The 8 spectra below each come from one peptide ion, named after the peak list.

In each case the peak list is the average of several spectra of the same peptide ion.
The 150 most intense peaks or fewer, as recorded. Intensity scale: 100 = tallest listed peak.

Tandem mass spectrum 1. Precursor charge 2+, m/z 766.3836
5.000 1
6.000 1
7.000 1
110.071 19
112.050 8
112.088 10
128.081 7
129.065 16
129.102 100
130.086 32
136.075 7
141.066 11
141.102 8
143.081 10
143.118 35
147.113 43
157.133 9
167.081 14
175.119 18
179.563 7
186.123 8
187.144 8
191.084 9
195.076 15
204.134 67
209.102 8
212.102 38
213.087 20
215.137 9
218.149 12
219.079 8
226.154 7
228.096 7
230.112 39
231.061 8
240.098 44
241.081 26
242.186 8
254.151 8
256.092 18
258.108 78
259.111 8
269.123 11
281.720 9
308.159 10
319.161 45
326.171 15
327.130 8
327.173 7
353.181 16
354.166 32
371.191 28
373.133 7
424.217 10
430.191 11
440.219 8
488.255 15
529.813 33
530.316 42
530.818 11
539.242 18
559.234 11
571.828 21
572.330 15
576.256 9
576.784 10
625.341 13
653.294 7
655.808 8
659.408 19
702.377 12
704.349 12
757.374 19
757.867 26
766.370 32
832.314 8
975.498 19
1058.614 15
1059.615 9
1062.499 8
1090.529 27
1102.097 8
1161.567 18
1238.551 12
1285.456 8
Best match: QELAN[+0.9840]GTLKQEN[+0.9840]GK
Posterior probability: 99%
Formula: C63H106N18O26; Share of listed intensity explained: 56%; Protein match: Multidrug efflux pump subunit AcrA (acrA, P0AE06); Taxon: Escherichia coli
Interpreted peaks: y1-H2O+ at 129.102; b2+ at 258.108; y2+ at 204.134; y3+ at 319.161; b2-H2O+ at 240.098; y1+ at 147.113; a2+ at 230.112; b3-NH3+ at 354.166; p++ at 766.370; y1-NH3+ at 130.086; b3+ at 371.191; y10+ at 1090.529; p-NH3++ at 757.867; b2-NH3+ at 241.081; y9+ at 975.498; p-H2O++ at 757.374; b5-H2O+ at 539.242; y11+ at 1161.567; b3-H2O+ at 353.181; y9++ at 488.255; y6+ at 704.349; y5-NH3+ at 559.234; y4-H2O+ at 430.191; b4-H2O+ at 424.217; y5+ at 576.256; internal TL at 215.137; internal LK at 242.186; b12-H2O++ at 655.808; b2+ iso1 at 259.111; y2-H2O+ at 186.123; internal TL-CO at 187.144; internal QEN[+0.9840] at 373.133

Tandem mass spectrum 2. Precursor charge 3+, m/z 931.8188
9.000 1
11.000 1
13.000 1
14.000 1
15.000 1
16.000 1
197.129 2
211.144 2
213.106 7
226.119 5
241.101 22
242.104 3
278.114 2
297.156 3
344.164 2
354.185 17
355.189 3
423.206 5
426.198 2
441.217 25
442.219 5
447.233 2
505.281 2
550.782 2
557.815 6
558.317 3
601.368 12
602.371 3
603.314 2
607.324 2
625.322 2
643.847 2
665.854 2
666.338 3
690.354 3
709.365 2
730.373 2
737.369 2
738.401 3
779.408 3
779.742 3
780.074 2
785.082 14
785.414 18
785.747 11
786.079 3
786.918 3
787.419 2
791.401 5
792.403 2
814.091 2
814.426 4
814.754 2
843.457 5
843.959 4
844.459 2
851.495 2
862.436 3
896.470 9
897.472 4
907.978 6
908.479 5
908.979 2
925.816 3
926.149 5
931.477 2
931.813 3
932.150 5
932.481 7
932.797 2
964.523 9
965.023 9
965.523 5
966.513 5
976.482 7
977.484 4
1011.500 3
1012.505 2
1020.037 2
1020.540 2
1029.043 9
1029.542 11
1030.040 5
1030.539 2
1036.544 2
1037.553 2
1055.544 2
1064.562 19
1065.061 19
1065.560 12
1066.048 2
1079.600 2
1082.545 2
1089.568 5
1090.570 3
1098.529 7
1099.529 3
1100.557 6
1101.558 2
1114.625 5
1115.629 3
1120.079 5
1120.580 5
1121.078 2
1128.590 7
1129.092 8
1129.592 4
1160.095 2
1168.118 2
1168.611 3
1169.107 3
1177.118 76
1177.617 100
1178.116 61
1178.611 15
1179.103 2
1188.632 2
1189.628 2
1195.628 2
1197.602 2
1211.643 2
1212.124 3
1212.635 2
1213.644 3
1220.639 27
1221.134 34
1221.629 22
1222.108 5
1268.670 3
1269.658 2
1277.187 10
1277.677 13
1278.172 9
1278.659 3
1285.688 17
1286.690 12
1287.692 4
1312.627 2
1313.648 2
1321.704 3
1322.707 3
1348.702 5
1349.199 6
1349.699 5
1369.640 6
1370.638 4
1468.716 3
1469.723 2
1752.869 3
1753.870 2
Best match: PLIDADLLDLN[+0.9840]QWPVINATSGVSGAGR
Posterior probability: 99%
Formula: C123H197N33O41; Share of listed intensity explained: 14%; Protein match: N-acetyl-gamma-glutamyl-phosphate reductase (argC, P11446); Taxon: Escherichia coli
Interpreted peaks: y14+ at 1285.688; y14+ iso1 at 1286.690; y11+ at 976.482; p+++ iso2 at 932.481; y26++ iso1 at 1349.199; y26++ iso2 at 1349.699; b9+ at 966.513; p+++ iso1 at 932.150; y12+ at 1089.568; y9+ at 791.401; p-H2O+++ iso1 at 926.149; y10-NH3++ at 423.206; y26++ at 1348.702; y14+ iso2 at 1287.692; y11+ iso1 at 977.484; y14-NH3+ at 1268.670; p+++ at 931.813; y8+ at 690.354; y12+ iso1 at 1090.570; y10+ at 862.436; b7+ at 738.401; p-H2O+++ at 925.816; b6+ at 625.322; y14-NH3+ iso1 at 1269.658; y13+ at 1188.632; y7+ at 603.314; y5+ at 447.233; y9+ iso1 at 792.403; b8+ at 851.495; b2+ at 211.144; b10+ at 1079.600; y13+ iso1 at 1189.628

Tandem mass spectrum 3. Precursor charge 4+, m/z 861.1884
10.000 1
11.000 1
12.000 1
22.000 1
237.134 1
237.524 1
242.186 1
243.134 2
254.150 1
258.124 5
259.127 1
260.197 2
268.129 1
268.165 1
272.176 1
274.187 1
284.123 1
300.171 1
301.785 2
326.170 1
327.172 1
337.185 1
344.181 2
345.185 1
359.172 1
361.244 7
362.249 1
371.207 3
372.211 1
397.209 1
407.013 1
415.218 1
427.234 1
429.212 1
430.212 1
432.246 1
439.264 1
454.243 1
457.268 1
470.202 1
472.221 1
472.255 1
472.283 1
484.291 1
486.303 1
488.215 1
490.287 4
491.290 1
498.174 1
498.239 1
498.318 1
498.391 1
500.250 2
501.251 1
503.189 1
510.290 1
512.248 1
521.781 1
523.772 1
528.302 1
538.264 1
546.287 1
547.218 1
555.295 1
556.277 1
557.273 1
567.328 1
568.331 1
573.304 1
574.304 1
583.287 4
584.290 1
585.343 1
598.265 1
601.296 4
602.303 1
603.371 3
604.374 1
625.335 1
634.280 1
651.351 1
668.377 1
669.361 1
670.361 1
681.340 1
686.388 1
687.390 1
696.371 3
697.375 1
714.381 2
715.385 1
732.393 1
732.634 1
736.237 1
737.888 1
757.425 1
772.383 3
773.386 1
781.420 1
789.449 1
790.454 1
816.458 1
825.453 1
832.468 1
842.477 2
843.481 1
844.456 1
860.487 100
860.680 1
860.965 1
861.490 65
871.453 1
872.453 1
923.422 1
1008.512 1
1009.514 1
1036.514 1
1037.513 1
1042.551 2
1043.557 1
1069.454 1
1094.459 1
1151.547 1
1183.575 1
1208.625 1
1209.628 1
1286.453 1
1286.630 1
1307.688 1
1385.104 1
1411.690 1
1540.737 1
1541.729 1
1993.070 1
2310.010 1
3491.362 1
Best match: PLGNATQVQHLSDLLN[+0.9840]MSDVVSLHVPENPSTK
Posterior probability: 85%
Formula: C148H241N41O51S; Share of listed intensity explained: 5%; Protein match: D-3-phosphoglycerate dehydrogenase (serA, P0A9T0); Taxon: Escherichia coli
Interpreted peaks: y7+ at 772.383; y7+ iso1 at 773.386; y9+ at 1008.512; y8+ at 871.453; b29+++ at 1036.514; y4+ at 432.246; y11+ at 1208.625; y9+ iso1 at 1009.514; b3+ at 268.165; y11+ iso1 at 1209.628; y5+ at 546.287; y4-NH3+ at 415.218; y12+ at 1307.688; y8+ iso1 at 872.453; b14++ at 737.888; b10++ at 523.772; b8+ at 781.420; b13++ at 681.340

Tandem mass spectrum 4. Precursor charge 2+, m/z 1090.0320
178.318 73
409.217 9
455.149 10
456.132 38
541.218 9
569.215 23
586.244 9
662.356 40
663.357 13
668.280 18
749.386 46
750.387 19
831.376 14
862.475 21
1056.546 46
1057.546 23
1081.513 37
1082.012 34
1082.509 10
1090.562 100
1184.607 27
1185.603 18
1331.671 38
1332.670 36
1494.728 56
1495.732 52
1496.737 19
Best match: QDGGDLVYFQGHISPGVYAR
Posterior probability: 90%
Formula: C98H143N27O30; Share of listed intensity explained: 77%; Protein match: Pyruvate dehydrogenase E1 component (aceE, P0AFG8); Taxon: Escherichia coli
Interpreted peaks: y13+ at 1494.728; y13+ iso1 at 1495.732; y7+ at 749.386; y10+ at 1056.546; y6+ at 662.356; y12+ at 1331.671; b5-NH3+ at 456.132; p-NH3++ at 1081.513; y12+ iso1 at 1332.670; p-NH3++ iso1 at 1082.012; y11+ at 1184.607; y10+ iso1 at 1057.546; b6-NH3+ at 569.215; y8+ at 862.475; y13+ iso2 at 1496.737; y7+ iso1 at 750.387; b7-NH3+ at 668.280; y11+ iso1 at 1185.603; y6+ iso1 at 663.357; p-NH3++ iso2 at 1082.509; b5-H2O+ at 455.149; y3+ at 409.217; b6+ at 586.244

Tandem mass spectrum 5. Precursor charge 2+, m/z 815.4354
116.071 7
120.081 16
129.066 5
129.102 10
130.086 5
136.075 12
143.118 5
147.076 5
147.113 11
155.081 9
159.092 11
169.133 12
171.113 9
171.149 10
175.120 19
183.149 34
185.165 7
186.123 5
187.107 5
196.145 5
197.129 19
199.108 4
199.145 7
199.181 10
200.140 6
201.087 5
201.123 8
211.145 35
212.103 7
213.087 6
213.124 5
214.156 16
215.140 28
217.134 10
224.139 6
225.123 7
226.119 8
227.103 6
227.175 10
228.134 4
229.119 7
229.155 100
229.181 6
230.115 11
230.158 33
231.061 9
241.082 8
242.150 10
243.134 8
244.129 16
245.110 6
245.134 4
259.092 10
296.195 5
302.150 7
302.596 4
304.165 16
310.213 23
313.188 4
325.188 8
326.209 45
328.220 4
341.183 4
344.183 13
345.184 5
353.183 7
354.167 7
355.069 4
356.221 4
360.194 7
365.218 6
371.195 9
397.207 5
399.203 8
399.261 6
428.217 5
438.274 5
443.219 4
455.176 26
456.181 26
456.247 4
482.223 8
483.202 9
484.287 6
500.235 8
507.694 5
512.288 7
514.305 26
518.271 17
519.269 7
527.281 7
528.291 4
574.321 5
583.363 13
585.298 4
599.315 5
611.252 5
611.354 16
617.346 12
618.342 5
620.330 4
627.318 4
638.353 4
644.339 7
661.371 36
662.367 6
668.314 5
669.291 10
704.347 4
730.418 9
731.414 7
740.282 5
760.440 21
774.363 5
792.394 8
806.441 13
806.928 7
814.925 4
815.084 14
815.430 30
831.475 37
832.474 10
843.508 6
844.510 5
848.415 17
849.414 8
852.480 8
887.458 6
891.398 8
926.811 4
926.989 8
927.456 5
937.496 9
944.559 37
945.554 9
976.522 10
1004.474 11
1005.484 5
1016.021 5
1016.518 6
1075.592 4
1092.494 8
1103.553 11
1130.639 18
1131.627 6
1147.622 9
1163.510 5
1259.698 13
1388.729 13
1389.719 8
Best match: QLEEWLAVPLFER
Posterior probability: 99%
Formula: C77H116N18O21; Share of listed intensity explained: 28%; Protein match: HTH-type transcriptional regulator PunR (punR, P0ACR2); Taxon: Escherichia coli
Interpreted peaks: y7+ at 831.475; y8+ at 944.559; y5+ at 661.371; p++ at 815.430; internal VPL at 310.213; y6+ at 760.440; y1+ at 175.120; y9+ at 1130.639; Imm-F at 120.081; y2+ at 304.165; a2+ at 214.156; y11+ at 1388.729; p-H2O++ at 806.441; y10+ at 1259.698; Imm-W at 159.092; b2+ at 242.150; y7+ iso1 at 832.474; b5-NH3+ at 669.291; y8+ iso1 at 945.554; b3+ at 371.195; b4+ at 500.235; y11+ iso1 at 1389.719; b4-H2O+ at 482.223; p-NH3++ at 806.928; b3-NH3+ at 354.167; b3-H2O+ at 353.183; y5-NH3+ at 644.339; b2-NH3+ at 225.123; b2-H2O+ at 224.139; y9+ iso1 at 1131.627; y5+ iso1 at 662.367; b5-H2O+ at 668.314

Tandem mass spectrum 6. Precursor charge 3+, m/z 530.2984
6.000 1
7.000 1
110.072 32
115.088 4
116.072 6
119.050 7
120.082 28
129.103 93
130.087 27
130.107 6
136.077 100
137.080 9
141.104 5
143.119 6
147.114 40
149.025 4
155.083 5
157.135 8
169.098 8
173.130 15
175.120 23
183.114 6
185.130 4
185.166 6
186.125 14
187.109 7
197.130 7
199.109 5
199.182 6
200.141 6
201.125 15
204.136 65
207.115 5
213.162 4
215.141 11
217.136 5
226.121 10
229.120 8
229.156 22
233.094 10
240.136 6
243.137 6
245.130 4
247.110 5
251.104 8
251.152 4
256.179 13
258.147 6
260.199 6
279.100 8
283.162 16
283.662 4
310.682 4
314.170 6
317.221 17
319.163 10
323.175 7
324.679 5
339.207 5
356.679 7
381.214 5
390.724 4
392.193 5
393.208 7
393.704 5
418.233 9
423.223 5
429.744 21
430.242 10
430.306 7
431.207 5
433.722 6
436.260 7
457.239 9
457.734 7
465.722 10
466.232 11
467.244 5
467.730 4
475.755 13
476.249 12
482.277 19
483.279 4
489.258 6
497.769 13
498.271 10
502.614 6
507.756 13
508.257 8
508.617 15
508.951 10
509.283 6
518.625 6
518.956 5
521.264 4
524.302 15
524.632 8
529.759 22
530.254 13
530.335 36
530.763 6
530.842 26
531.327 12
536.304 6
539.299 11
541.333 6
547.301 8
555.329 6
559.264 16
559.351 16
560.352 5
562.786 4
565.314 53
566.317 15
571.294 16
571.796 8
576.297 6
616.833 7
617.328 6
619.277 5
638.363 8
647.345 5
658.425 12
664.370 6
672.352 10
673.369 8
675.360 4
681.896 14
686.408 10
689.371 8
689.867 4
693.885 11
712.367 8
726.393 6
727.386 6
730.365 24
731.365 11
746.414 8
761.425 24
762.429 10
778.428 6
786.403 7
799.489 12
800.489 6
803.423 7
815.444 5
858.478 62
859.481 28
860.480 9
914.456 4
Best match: QYRQLNQVEILGK
Posterior probability: 99%
Formula: C70H117N21O21; Share of listed intensity explained: 32%; Protein match: Adenylosuccinate lyase (purB, P0AB89); Taxon: Escherichia coli
Interpreted peaks: Imm-Y at 136.077; y1-H2O+ at 129.103; y2+ at 204.136; y1+ at 147.114; y1-NH3+ at 130.087; y3+ at 317.221; b4-NH3+ at 559.264; b9-H2O++ at 571.294; y5+ at 559.351; p-H2O+++ at 524.302; y2-H2O+ at 186.125; y6+ at 658.425; b5-NH3+ at 672.352; b7-H2O++ at 457.239; Imm-Y iso1 at 137.080; b5+ at 689.371; p-H2O+++ iso1 at 524.632; b9-H2O++ iso1 at 571.796; b7-NH3++ at 457.734; y4+ at 430.306; y2-NH3+ at 187.109; b6+ at 803.423; b6-H2O++ at 393.208; b6-NH3+ at 786.403; b4+ at 576.297; y5-H2O+ at 541.333; y1-H2O+ iso1 at 130.107; b6-NH3++ at 393.704; b3-NH3+ at 431.207; y5+ iso1 at 560.352; b7-NH3+ at 914.456

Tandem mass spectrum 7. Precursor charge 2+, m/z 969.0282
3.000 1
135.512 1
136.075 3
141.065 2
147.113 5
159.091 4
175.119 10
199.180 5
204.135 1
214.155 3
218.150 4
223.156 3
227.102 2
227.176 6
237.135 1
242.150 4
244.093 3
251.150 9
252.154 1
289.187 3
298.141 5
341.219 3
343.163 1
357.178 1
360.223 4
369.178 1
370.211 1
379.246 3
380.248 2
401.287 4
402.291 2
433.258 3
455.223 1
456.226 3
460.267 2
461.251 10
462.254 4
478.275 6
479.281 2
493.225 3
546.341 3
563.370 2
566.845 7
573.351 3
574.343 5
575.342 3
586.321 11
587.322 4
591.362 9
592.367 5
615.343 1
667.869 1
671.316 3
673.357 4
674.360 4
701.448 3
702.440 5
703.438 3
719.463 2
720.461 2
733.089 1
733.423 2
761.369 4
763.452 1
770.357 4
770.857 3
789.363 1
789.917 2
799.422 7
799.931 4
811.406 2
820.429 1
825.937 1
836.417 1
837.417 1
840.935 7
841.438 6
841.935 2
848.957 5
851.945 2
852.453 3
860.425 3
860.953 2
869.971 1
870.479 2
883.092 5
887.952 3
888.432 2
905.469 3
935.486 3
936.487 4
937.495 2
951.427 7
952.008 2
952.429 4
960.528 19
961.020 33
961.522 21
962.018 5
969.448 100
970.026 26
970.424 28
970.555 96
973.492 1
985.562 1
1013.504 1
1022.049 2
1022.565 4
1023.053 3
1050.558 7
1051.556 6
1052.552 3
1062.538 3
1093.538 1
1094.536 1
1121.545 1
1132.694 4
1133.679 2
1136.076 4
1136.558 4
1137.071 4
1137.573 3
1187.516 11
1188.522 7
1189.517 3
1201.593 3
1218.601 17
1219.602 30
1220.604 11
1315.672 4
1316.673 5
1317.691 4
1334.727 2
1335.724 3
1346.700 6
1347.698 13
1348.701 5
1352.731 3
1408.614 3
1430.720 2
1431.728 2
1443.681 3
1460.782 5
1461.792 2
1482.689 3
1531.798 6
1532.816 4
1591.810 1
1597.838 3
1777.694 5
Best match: QLVHLKPADVYSPEAAAK
Posterior probability: 99%
Formula: C88H141N23O26; Share of listed intensity explained: 28%; Protein match: Aerobic respiration control sensor protein ArcB (arcB, P0AEC3); Taxon: Escherichia coli
Interpreted peaks: p-NH3++ iso1 at 961.020; p-NH3++ iso2 at 961.522; p-NH3++ at 960.528; y12+ at 1218.601; y6+ at 586.321; b4-NH3+ at 461.251; b5+ at 591.362; b4+ at 478.275; y13+ at 1346.700; p-NH3++ iso3 at 962.018; b5-NH3+ at 574.343; y1+ at 147.113; b6-NH3+ at 702.440; b5+ iso1 at 592.367; internal PEA at 298.141; y4+ at 360.223; b2+ at 242.150; b4-NH3+ iso1 at 462.254; y7+ at 673.357; y6+ iso1 at 587.322; y2+ at 218.150; y3+ at 289.187; b3+ at 341.219; Imm-Y at 136.075; b6-H2O+ at 701.448; b16-NH3++ iso1 at 852.453; internal HLK at 379.246; b12-NH3+ iso1 at 1335.724; b5-NH3+ iso1 at 575.342; a2+ at 214.155; y9+ at 935.486; b6-NH3+ iso1 at 703.438; y12-NH3+ at 1201.593; b5-H2O+ at 573.351; b4+ iso1 at 479.281; y15-H2O++ at 789.917; a5+ at 563.370; b6+ at 719.463; b4-H2O+ at 460.267; b16-NH3++ at 851.945; b12-NH3+ at 1334.727; internal PEAA at 369.178; y8+ iso1 at 837.417; y11+ at 1121.545; y8+ at 836.417; internal EAAA at 343.163; b9-NH3+ at 985.562; b12-NH3++ at 667.869

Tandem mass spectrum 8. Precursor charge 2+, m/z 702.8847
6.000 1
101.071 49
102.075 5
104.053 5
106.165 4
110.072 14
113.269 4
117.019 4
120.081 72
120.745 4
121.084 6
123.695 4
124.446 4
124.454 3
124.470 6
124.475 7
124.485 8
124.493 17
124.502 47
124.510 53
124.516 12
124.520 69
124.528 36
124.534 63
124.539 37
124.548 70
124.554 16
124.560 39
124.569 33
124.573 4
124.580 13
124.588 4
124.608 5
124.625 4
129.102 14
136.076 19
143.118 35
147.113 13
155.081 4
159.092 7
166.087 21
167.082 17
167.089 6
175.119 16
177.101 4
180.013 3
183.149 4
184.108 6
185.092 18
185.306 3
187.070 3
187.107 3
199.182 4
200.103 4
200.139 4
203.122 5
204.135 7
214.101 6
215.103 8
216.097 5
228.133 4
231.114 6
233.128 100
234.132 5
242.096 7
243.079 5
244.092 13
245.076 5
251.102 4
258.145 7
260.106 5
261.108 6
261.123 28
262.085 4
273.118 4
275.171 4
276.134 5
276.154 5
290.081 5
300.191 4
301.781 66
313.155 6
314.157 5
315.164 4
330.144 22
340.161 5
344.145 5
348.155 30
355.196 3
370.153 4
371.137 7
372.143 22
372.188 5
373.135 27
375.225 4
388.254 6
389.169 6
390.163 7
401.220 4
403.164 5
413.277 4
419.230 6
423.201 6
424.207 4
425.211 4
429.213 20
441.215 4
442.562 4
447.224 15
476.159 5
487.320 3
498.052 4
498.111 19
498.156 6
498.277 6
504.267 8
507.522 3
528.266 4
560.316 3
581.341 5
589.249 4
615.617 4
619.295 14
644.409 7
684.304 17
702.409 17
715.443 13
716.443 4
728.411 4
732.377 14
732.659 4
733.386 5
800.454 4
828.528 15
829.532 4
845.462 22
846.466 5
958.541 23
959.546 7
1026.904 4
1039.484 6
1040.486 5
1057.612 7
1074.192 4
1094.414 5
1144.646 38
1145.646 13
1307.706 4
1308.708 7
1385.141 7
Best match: PYSVILLDEVEK
Posterior probability: 99%
Formula: C65H105N13O21; Share of listed intensity explained: 25%; Protein match: Chaperone protein ClpB (clpB, P63284); Taxon: Escherichia coli
Interpreted peaks: a2+ at 233.128; y10+ at 1144.646; b3+ at 348.155; b2+ at 261.123; y8+ at 958.541; y7+ at 845.462; b3-H2O+ at 330.144; b4-H2O+ at 429.213; Imm-Y at 136.076; b4+ at 447.224; y6+ at 732.377; y5+ at 619.295; y1-H2O+ at 129.102; y10+ iso1 at 1145.646; y1+ at 147.113; y4+ at 504.267; y2-H2O+ at 258.145; y9+ at 1057.612; y8+ iso1 at 959.546; a4+ at 419.230; a2+ iso1 at 234.132; y7+ iso1 at 846.466; y2+ at 276.154; internal DEV at 344.145; y6+ iso1 at 733.386; y3+ at 375.225; internal SVIL at 413.277; y11+ at 1307.706; internal SVI at 300.191

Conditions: Biological source: Escherichia coli. Fragmentation used: HCD.